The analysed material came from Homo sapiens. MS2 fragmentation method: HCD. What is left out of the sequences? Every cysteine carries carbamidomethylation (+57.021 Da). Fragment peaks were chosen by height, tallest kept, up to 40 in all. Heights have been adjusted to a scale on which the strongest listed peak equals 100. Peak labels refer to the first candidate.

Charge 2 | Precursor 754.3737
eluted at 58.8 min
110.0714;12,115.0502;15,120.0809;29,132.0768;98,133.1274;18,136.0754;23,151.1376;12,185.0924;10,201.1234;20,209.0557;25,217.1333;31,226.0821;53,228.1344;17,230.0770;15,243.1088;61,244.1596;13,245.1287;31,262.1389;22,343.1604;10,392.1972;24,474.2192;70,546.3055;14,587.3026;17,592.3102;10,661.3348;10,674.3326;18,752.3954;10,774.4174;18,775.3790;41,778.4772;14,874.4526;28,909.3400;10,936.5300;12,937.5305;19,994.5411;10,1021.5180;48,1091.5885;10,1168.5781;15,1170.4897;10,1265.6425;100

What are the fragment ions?
y2: 262.1389
y4: 474.2192
y5: 587.3026
y6: 674.3326
y7: 775.3790
y8: 874.4526
y9: 1021.5180
y10: 1168.5781
y11: 1265.6425
b2: 243.1088
b2-NH3: 226.0821
VT internal: 201.1234
PF-CO internal: 217.1333
PF internal: 245.1287
PFF internal: 392.1972
PFFVT internal: 592.3102
Imm-F: 120.0809

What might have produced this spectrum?
NQPFFVTSLPDDK - confident

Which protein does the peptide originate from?
Tripeptidyl-peptidase 2 (TPP2, P29144), residues 946 to 958.